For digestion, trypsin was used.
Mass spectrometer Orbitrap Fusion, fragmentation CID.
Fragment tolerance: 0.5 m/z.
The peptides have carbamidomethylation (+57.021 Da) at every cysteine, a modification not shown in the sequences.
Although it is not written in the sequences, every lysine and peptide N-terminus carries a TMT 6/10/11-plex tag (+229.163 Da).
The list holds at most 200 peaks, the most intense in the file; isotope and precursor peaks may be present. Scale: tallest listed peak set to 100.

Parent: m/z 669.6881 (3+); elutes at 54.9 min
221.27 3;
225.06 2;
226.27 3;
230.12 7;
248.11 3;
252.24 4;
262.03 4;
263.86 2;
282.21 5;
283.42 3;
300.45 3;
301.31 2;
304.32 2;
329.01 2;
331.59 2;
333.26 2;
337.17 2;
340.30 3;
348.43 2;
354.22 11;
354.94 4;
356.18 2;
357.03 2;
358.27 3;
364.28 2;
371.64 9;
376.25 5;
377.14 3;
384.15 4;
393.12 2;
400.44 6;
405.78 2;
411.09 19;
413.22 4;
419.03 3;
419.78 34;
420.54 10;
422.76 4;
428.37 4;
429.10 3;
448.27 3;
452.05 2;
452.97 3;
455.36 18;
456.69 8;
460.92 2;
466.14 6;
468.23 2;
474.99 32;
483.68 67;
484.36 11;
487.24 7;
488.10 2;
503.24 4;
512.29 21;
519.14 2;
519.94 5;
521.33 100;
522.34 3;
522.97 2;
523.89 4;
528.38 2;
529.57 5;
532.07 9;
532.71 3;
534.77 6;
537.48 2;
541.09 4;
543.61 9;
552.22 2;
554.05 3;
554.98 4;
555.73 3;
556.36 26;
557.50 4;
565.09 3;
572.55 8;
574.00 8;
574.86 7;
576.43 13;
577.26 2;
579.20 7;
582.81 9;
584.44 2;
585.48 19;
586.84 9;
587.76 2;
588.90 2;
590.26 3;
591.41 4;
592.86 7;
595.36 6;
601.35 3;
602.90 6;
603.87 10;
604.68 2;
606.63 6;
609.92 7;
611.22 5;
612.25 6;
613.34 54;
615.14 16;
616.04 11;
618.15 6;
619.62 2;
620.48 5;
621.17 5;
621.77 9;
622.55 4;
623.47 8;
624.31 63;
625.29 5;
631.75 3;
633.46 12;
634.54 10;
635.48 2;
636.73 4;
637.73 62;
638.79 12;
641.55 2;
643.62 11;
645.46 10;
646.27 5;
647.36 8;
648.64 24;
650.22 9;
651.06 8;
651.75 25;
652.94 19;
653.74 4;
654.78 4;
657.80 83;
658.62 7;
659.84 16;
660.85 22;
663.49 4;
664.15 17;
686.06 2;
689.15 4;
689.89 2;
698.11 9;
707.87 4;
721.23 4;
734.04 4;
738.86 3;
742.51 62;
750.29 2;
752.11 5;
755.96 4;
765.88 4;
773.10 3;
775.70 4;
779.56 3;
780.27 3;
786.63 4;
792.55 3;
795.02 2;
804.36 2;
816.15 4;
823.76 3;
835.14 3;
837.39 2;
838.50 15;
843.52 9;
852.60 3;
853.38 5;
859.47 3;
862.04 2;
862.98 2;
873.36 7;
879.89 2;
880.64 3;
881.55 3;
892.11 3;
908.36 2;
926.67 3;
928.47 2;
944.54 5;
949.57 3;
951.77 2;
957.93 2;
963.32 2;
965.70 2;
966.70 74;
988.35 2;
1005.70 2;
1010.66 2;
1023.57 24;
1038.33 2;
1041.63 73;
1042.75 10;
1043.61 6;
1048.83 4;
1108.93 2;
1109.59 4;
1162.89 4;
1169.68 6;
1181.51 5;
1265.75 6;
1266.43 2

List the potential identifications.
{"GPATGPQQPTTPASSGPAR": 0.99}

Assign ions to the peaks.
419.78 (b7++), 455.36 (b3), 512.29 (y11-H2O++), 521.33 (y11++), 556.36 (b4), 557.50 (b4 isotope), 576.43 (y12-H2O++), 582.81 (b10++), 585.48 (y12++), 613.34 (b5), 624.31 (b11-H2O++), 633.46 (b11++), 645.46 (y7), 646.27 (y7 isotope), 664.15 (precursor-H2O+++), 698.11 (y14++), 742.51 (y8), 838.50 (b7), 843.52 (y9), 944.54 (y10), 966.70 (b8), 1023.57 (y11-H2O), 1041.63 (y11), 1042.75 (y11 isotope), 1169.68 (y12), 1265.75 (b11)

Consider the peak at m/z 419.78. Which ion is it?
The identity of the m/z 419.78 peak is b7++: the first 7 residues (GPATGPQ), charge 2+.

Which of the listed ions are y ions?
y7, y8, y9, y10, y11, y12 and y14.